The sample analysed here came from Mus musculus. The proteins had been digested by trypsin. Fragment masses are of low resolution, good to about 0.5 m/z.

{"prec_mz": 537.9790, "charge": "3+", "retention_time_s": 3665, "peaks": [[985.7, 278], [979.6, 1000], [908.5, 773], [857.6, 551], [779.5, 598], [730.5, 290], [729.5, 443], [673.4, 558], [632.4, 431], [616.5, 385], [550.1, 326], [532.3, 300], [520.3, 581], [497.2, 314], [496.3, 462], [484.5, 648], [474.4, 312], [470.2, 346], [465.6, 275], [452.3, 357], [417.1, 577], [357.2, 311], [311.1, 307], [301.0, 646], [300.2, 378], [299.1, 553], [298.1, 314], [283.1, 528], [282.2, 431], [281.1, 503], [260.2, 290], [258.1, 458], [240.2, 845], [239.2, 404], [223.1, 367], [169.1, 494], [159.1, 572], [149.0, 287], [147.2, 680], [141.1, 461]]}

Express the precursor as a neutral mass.
The m/z less the proton mass (1.00728), all multiplied by 3, is 1610.915 Da.

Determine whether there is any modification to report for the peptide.
None.

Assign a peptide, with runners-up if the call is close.
QQAWIQKINELIK [very strong]

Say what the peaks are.
y1 147.2, immonium W 159.1, y2 260.2, prec-H2O 3+ 532.3, y9 2+ 550.1, y5 616.5, y6 729.5, y7 857.6, y8 985.7

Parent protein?
Cell growth-regulating nucleolar protein (Lyar, Q08288), residues 74 to 86.